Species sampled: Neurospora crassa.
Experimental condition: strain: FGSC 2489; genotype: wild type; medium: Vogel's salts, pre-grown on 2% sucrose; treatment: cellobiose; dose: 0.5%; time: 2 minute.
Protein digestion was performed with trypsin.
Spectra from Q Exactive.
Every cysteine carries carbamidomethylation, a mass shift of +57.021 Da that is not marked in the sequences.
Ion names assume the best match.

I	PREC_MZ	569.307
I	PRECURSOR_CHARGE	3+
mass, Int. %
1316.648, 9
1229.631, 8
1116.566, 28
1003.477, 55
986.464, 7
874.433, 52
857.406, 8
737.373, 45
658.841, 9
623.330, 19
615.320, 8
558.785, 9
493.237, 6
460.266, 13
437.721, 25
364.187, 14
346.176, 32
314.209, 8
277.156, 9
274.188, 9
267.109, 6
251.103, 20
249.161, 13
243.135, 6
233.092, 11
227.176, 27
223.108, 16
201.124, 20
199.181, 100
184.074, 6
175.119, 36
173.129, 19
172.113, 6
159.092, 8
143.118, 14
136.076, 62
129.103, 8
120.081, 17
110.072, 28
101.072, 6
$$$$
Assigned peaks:
| m/z | ion |
|---|---|
| 175.119 | y1 +R |
| 274.188 | y2 +V |
| 460.266 | y3 +W |
| 623.330 | y4 +Y |
| 737.373 | y5 +N |
| 874.433 | y6 +H |
| 437.721 | y6^2 |
| 1003.477 | y7 +E |
| 1116.566 | y8 +L |
| 558.785 | y8^2 |
| 1229.631 | y9 +L |
| 615.320 | y9^2 |
| 658.841 | y10^2 +S |
| 227.176 | b2 +IL |
| 857.406 | y6-17 |
| 493.237 | y7-18^2 |
| 199.181 | a2 |
| 173.129 | internal SL-28 |
| 201.124 | internal SL |
| 223.108 | internal YS-28 |
| 233.092 | internal YS-18 |
| 243.135 | internal LE |
| 249.161 | internal LY-28 |
| 251.103 | internal YS |
| 267.109 | internal EH |
| 277.156 | internal LY |
| 314.209 | internal SLL |
| 346.176 | internal LYS-18 |
| 364.187 | internal LYS |
| 110.072 | H immonium |
| 136.076 | Y immonium |
| 159.092 | W immonium |
Top candidate: ILYSLLEHNYWVR
Reliability: 0.99
Chemical formula: C82H120N20O20
Calculated mass: 1704.8988 Da
Intensity explained: 91%
Bonds covered: 11 of 12
Organism: Neurospora crassa
Order not fixed by the main ion series: none